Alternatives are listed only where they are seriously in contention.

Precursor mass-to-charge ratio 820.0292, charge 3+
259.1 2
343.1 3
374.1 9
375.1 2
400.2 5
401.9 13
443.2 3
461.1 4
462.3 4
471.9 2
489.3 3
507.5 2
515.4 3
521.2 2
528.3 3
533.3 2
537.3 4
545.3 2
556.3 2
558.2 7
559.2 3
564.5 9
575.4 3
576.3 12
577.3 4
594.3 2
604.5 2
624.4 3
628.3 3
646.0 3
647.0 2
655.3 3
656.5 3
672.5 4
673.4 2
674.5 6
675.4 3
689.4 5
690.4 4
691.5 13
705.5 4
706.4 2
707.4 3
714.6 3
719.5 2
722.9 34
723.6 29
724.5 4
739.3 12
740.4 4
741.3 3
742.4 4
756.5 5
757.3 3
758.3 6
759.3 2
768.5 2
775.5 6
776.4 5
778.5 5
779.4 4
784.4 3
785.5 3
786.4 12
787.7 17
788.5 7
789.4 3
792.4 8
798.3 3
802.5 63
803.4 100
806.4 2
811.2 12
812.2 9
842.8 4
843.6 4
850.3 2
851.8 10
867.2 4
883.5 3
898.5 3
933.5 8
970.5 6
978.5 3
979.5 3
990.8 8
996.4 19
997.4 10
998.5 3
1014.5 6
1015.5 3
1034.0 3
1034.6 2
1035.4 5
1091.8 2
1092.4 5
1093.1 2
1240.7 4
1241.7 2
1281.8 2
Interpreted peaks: b3-H2O (374.1), b3-H2O iso1 (375.1), y8 2+ (401.9), y5 (537.3), y12 2+ (564.5), b5-H2O (576.3), b5-H2O iso1 (577.3), b5 (594.3), y13 2+ (646.0), y14 2+ (674.5), y7 (705.5), y7 iso1 (706.4), y15 2+ (722.9), b6-H2O (739.3), b6-H2O iso1 (740.4), y16 2+ (787.7), y8 (802.5), y17 2+ (851.8), b8-H2O or y10-NH3 (996.4), b8 (1014.5), b8 iso1 (1015.5), y20 2+ (1034.0)
Top hit: EFDSDYQEPGYGGPNPPAGPAHR 99%
PTMs: none | Chemical formula: C108H148N30O37 | Precursor error: +1.5 ppm | Backbone bonds with an ion: 11 of 22 | Residues the ladder does not order: E1-D3, S4-D5, G12-N15, P17-A18, G19-R23

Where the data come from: Sample: Cutibacterium granulosum DSM 20700. Proteolysis was carried out with trypsin. How were the spectra acquired? On Orbitrap Fusion Lumos, using CID. Fragments were measured at unit resolution, so match them within 0.5 m/z.